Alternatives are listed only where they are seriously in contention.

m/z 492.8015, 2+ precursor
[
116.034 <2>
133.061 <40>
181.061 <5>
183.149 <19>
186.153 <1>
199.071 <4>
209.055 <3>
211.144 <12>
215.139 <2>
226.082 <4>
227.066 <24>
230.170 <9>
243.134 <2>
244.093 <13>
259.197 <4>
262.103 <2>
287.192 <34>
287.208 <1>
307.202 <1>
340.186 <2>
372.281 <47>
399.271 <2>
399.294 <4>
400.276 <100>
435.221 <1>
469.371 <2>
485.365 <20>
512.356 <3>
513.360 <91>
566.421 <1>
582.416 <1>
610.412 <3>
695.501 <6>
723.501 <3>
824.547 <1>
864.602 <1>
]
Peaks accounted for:
- y1, 133.061
- y2, 262.103
- b1, 287.192
- b2, 400.276
- b3, 513.360
- b4, 610.412
- b5, 723.501
- y1-NH3, 116.034
- y2-H2O, 244.093
- a1, 259.197
- a2, 372.281
- a3, 485.365
- a4, 582.416
- a5, 695.501
- IP-CO internal, 183.149
- IP internal, 211.144
- LE-CO internal, 215.139
- LE internal, 243.134
- PLE internal, 340.186
- tag ion, 230.170
Assignment: (+229.16)-GIIPLEN
Conf.: near certain
Next best: none close
Molecular formula: C42[13C]4H78N9[15N]O13 | Calculated monoisotopic mass: 983.5854 Da | Precursor error: +3.1 ppm | Explained intensity: 87% | Bond coverage: 6 of 6 | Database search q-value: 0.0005 | Measured neutral mass: 983.588 Da

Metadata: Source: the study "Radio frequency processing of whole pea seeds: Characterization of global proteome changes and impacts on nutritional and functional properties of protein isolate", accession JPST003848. The sample comes from Lathyrus oleraceus subsp. oleraceus. Digestion protease: trypsin. Spectra from Q Exactive, fragmentation method HCD.